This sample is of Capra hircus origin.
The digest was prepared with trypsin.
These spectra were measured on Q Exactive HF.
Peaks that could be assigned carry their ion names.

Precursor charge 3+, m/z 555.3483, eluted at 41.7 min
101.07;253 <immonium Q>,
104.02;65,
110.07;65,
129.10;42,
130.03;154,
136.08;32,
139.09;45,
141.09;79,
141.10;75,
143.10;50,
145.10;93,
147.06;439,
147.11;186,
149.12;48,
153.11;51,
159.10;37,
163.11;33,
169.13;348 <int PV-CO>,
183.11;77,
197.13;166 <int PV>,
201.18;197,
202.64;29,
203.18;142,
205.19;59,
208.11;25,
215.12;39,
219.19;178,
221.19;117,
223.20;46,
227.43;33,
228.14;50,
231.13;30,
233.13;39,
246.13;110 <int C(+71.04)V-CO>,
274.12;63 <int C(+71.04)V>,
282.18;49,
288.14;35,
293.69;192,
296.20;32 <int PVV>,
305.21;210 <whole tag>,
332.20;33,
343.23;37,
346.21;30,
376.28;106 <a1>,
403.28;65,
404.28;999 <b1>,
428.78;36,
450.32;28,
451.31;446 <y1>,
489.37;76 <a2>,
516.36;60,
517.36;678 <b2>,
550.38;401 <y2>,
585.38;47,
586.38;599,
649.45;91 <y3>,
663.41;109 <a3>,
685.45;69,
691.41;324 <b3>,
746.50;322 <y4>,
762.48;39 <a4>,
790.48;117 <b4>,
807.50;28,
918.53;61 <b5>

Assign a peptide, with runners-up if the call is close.
(+304.21)-VIC(+71.04)VQPVVK(+304.21)
Chance of being right: 90%